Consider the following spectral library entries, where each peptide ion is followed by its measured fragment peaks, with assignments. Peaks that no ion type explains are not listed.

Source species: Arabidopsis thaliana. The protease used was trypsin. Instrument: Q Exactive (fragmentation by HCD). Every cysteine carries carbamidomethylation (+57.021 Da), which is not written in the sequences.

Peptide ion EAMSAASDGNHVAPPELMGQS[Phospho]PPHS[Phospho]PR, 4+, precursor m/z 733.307
[
272.172 999 y(2)
814.341 883 y(22)³⁺
867.031 813 y(24)³⁺
385.671 774 y(6)²⁺
201.087 688 b(2)
770.334 618 y(6)
838.021 590 y(23)³⁺
314.117 586 b(3)-H2O
790.662 509 y(21)³⁺
910.711 338 y(25)³⁺
401.150 326 b(4)-H2O
563.900 309 y(14)³⁺
845.343 293 y(14)²⁺
796.357 220 y(14)-H3PO4²⁺
332.127 197 b(3)
472.186 184 b(5)-H2O
561.710 184 y(9)²⁺
420.182 168 y(7)-H3PO4²⁺
336.683 166 y(6)-H3PO4²⁺
324.156 146 PPE internal
672.355 141 y(6)-H3PO4
219.080 140 MS internal
1223.511 130 b(13)-H2O
880.866 117 y(15)²⁺
1122.410 113 y(9)
627.232 97 y(10)²⁺
543.224 96 b(6)-H2O
578.243 93 y(10)-H3PO4²⁺
831.883 90 y(15)-H3PO4²⁺
1024.440 88 y(9)-H3PO4
673.286 88 y(5)
]
Probability correct: 99%

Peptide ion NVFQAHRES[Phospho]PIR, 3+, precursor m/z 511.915
[
186.124 999 a(2)
660.811 885 y(10)²⁺
611.825 826 y(10)-H3PO4²⁺
385.255 235 y(3)
214.119 228 b(2)
587.282 213 y(9)²⁺
538.292 187 y(9)-H3PO4²⁺
440.877 180 y(10)³⁺
523.249 138 y(8)²⁺
506.245 135 precursor-NH3³⁺
175.119 112 y(1)
479.255 107 precursor-H3PO4³⁺
578.767 94 y(9)-NH3²⁺
473.904 60 y(11)³⁺
438.743 56 y(7)-H3PO4²⁺
710.344 53 y(11)²⁺
474.267 50 y(8)-H3PO4²⁺
526.258 46 b(9)-H3PO4²⁺
560.279 46 b(5)
487.734 42 y(7)²⁺
651.815 35 y(10)-H2O²⁺
]
Probability correct: 99%

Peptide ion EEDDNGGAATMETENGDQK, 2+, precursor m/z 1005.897
[
1152.481 999 y(10)
920.397 815 y(8)
1223.521 796 y(11)
791.355 718 y(7)
1051.436 594 y(9)
997.392 537 precursor-NH3²⁺
1351.585 454 y(13)
1408.607 442 y(14)
561.262 395 y(5)
771.248 304 b(8)-NH3
447.220 300 y(4)
1294.558 294 y(12)
690.308 291 y(6)
275.172 283 y(2)
642.200 246 b(6)-H2O
643.190 236 b(6)-NH3
1135.465 226 y(10)-NH3
996.901 191 precursor-H2O²⁺
859.304 191 b(9)
770.257 189 b(8)-H2O
356.108 169 b(3)-H2O
699.219 163 b(7)-H2O
471.136 161 b(4)-H2O
700.209 153 b(7)-NH3
241.082 149 b(2)-H2O
257.161 135 y(2)-H2O
1206.507 131 y(11)-NH3
819.344 130 y(16)²⁺
]
Probability correct: 99%

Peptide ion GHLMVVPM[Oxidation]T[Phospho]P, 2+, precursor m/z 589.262
[
541.173 999 y(4)
637.349 971 b(6)
443.196 544 y(4)-H3PO4
538.280 537 b(5)
199.108 416 y(2)-H3PO4
195.088 343 b(2)
308.172 290 b(3)
426.109 249 y(3)-H2O
540.273 232 precursor-H3PO4²⁺
439.212 191 b(4)
609.352 145 a(6)
245.096 139 PM[Oxidation] internal
964.473 105 b(9)-H3PO4
881.437 97 b(8)
510.286 95 a(5)
346.143 91 y(3)-H3PO4
640.240 80 y(5)
477.173 72 y(4)-CH4SO
444.120 58 y(3)
279.074 52 y(2)-H2O
297.083 46 y(2)
542.264 43 y(5)-H3PO4
]
Probability correct: 99%